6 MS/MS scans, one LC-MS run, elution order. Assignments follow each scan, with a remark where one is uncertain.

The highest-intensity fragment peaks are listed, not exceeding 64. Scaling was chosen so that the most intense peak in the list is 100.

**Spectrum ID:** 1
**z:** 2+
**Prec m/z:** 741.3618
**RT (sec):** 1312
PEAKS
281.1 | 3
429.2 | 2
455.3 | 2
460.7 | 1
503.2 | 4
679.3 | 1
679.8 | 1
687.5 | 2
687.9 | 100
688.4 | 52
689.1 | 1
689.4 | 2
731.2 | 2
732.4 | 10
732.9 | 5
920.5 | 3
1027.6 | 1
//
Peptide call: unidentified

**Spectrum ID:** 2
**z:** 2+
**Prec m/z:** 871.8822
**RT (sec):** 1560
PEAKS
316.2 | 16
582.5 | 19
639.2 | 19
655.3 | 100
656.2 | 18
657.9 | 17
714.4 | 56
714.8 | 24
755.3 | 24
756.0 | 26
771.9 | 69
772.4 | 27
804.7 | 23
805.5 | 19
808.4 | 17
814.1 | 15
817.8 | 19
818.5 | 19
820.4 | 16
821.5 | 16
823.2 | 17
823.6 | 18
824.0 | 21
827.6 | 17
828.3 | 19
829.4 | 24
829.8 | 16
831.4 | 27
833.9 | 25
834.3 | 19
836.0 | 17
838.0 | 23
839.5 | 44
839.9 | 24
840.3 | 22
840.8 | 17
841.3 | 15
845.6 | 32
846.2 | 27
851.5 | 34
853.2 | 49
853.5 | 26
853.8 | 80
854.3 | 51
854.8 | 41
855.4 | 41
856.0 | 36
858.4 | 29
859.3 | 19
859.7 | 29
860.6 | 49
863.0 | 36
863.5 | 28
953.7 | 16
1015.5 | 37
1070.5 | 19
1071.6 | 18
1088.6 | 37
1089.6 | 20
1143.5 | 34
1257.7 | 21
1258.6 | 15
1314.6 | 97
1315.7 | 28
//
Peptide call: SLDIGNQM[+15.9949]NVSEEM[+31.9898]K - 0.85
Peak identities:
* 655.3 = y5
* 1314.6 = y11
* 771.9 = y13^2+
* 714.4 = y12^2+
* 1015.5 = y8
* 1088.6 = b10
* 863.0 = p-H2O^2+
* 1143.5 = y9
* 858.4 = b8-NH3
* 1315.7 = y11 isotope
* 1257.7 = y10
* 1089.6 = b10 isotope
* 859.3 = b8-NH3 isotope
* 1070.5 = b10-H2O
* 656.2 = y5 isotope
* 657.9 = y11^2+
* 316.2 = b3
* 1258.6 = y10 isotope

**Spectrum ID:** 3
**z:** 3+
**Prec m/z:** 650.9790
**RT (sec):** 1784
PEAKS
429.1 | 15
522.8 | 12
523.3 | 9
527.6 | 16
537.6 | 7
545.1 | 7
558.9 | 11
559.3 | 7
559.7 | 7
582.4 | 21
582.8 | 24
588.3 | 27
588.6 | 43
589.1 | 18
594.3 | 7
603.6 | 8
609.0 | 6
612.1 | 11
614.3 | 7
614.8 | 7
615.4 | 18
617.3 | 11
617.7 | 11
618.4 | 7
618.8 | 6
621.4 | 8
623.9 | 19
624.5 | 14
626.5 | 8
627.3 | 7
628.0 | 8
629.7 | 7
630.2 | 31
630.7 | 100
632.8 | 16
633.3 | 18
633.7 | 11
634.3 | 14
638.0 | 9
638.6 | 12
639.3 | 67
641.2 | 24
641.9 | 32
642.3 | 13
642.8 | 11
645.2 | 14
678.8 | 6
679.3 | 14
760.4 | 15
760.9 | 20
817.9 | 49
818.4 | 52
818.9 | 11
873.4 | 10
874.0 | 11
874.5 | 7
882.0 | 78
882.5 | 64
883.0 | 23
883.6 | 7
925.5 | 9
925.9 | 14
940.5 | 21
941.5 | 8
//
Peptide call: TSQDYQALTVHDNLAM[+15.9949]K - 0.45; alternatively TSQDYQALTVH[+15.9949]DNLAMK - 0.25
The site of the modification is ambiguous.
Peak identities under the best match:
* 882.0 = y15^2+
* 817.9 = y14^2+
* 588.6 = y15^3+
* 760.4 = y13^2+
* 645.2 = p-H2O^3+
* 522.8 = y9^2+
* 925.5 = y16^2+ or y8-H2O
* 614.8 = y11^2+
* 678.8 = y12^2+

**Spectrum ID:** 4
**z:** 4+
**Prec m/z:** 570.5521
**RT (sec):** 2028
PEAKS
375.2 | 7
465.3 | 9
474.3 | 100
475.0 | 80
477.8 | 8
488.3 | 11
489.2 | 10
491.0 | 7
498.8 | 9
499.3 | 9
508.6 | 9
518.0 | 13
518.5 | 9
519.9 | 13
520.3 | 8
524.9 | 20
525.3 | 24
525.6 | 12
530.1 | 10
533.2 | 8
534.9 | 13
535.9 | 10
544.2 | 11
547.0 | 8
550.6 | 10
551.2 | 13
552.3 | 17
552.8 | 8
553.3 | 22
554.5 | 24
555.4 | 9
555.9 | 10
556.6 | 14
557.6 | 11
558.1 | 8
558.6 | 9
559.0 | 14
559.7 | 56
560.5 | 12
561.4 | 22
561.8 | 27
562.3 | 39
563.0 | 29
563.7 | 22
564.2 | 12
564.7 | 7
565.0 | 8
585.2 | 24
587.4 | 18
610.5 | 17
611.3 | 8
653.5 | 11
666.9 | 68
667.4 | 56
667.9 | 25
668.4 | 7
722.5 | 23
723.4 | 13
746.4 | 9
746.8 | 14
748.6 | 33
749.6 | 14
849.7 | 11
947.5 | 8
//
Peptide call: HM[+15.9949]NSVPQKPALIPQPTFTEK - 0.35; alternatively H[+15.9949]MNSVPQKPALIPQPTFTEK - 0.05
The site of the modification is ambiguous.
Peak identities under the best match:
* 474.3 = y8^2+
* 666.9 = b12^2+
* 585.2 = b5
* 722.5 = y6
* 587.4 = y10^2+
* 610.5 = b11^2+
* 723.4 = y6 isotope
* 518.5 = b9^2+
* 947.5 = y8
* 491.0 = y13^3+

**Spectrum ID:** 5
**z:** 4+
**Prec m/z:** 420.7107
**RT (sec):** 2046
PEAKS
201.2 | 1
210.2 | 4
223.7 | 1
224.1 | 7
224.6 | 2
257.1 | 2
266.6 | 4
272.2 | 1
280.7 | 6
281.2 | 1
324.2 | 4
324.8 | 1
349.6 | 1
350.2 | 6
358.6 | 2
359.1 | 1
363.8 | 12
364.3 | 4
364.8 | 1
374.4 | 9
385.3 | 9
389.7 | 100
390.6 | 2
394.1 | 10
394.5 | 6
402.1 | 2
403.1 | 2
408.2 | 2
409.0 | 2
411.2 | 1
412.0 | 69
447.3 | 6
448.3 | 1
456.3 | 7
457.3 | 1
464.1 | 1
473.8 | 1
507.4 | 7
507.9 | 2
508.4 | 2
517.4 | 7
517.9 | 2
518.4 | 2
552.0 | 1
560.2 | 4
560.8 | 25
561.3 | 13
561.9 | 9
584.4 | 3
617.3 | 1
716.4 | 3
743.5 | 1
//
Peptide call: HDPPLSSIPC[+57.0215]LH[+15.9949]YK - 0.50; alternatively HDPPLSSIP[+15.9949]C[+57.0215]LHYK - 0.20
The site of the modification is ambiguous.
Peak identities under the best match:
* 412.0 = y10^3+
* 560.8 = y9^2+
* 374.4 = y9^3+
* 517.4 = y8^2+
* 224.1 = b4^2+
* 280.7 = b5^2+
* 350.2 = b3
* 447.3 = b4
* 324.2 = b6^2+
* 560.2 = b5
* 716.4 = b7-H2O
* 448.3 = b4 isotope

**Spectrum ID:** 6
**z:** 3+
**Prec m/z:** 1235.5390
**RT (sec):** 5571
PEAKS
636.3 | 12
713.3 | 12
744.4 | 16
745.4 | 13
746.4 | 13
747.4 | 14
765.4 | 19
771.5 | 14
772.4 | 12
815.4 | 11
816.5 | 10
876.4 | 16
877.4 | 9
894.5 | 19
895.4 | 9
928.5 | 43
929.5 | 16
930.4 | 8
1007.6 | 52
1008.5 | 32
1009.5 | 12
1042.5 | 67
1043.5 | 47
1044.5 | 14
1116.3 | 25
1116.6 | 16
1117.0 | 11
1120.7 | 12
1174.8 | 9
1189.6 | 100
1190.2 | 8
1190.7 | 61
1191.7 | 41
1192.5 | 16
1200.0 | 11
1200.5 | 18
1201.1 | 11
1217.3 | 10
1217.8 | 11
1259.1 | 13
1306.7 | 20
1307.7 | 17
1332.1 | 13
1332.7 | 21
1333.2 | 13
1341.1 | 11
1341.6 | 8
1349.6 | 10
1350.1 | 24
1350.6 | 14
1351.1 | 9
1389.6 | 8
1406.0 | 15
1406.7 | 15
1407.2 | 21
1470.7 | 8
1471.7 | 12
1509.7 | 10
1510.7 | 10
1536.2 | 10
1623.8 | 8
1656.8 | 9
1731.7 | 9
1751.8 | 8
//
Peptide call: DRVDEEALNFPYEDDFDNDVDALLEEGLC[+47.9847]APK - 0.35
Peak identities:
* 1189.6 = b10
* 1042.5 = b9
* 1007.6 = y9
* 1043.5 = b9 isotope
* 928.5 = b8
* 1191.7 = y11
* 1008.5 = y9 isotope
* 1306.7 = y12
* 894.5 = y8
* 765.4 = y7
* 1307.7 = y12 isotope
* 876.4 = y8-H2O
* 929.5 = b8 isotope
* 744.4 = b6
* 747.4 = y7-H2O
* 1332.1 = y23^2+
* 1120.7 = y10
* 636.3 = y6
* 815.4 = b7
* 1200.0 = b20^2+
* 1349.6 = b23^2+
* 895.4 = y8 isotope
* 1389.6 = y24^2+
* 1470.7 = b25^2+

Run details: Taxonomy: Homo sapiens. The study identifies and quantifies phosphorylated peptides of the protein DGCR8 in control cells and in cells with coilin knocked down. DGCR8 was isolated as a band on an SDS-PAGE gel, digested in the gel and analysed by LC-MS/MS. There is one run per condition. Conditions of this sample: material: DGCR8 protein gel band; genotype: coilin knockdown; extract: in-gel tryptic digest. The proteins were cleaved with trypsin. Tandem mass spectra were obtained on Orbitrap Fusion by means of CID fragmentation. The fragment scans are low resolution (about ±0.5 m/z).